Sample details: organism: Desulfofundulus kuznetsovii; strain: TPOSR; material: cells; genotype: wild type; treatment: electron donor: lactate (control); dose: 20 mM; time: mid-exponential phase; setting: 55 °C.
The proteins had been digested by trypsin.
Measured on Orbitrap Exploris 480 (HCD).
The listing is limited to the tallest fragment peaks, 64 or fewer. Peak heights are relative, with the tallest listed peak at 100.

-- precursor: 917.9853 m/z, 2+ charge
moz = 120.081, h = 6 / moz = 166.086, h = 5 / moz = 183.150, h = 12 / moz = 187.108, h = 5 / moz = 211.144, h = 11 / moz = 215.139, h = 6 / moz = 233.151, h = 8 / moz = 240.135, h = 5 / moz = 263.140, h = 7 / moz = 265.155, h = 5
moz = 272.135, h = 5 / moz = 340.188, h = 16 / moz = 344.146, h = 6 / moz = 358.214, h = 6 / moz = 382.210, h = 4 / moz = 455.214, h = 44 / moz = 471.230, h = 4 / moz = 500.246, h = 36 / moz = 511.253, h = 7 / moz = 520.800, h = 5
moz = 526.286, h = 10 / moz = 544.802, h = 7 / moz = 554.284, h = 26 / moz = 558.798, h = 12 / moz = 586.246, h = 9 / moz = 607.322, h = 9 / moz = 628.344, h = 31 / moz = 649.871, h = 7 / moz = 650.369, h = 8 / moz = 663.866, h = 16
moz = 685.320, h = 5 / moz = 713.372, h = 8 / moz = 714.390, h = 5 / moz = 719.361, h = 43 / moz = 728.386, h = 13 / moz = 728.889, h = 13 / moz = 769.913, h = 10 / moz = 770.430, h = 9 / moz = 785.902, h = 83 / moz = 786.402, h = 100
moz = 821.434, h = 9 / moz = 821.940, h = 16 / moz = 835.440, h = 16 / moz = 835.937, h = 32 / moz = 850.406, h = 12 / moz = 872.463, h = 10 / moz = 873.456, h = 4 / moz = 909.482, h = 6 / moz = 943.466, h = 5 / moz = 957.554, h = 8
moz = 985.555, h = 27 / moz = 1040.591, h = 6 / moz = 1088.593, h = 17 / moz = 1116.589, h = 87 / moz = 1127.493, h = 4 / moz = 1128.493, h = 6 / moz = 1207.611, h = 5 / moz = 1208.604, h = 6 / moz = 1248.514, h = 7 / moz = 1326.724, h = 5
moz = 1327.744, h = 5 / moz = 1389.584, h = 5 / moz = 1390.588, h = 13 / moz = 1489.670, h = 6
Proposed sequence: RDIDKPFLMPIEDVF
ID confidence: 90%
Elemental formula: C85H131N19O24S; Monoisotopic mass: 1833.9335 Da; Explained intensity: 74%; Precursor neutral mass: 1833.956 Da
Identified fragments:
120.081  immonium F
166.086  y1
183.150  int. PI-CO
211.144  int. PI
265.155  y2
272.135  b2
340.188  int. PIE
344.146  int. DID
358.214  int. PFL
455.214  int. PIED
471.230  int. MPIE
500.246  b4
554.284  int. PIEDV
558.798  b9++
607.322  b10++
628.344  b5
663.866  b11++
719.361  y6
728.386  b12++
728.889  b12++ isotope
785.902  b13++
786.402  b13++ isotope
835.440  b14++
850.406  y7
872.463  b7
957.554  a8
985.555  b8
1088.593  a9
1116.589  b9
1207.611  y10
1208.604  y10 isotope
1326.724  b11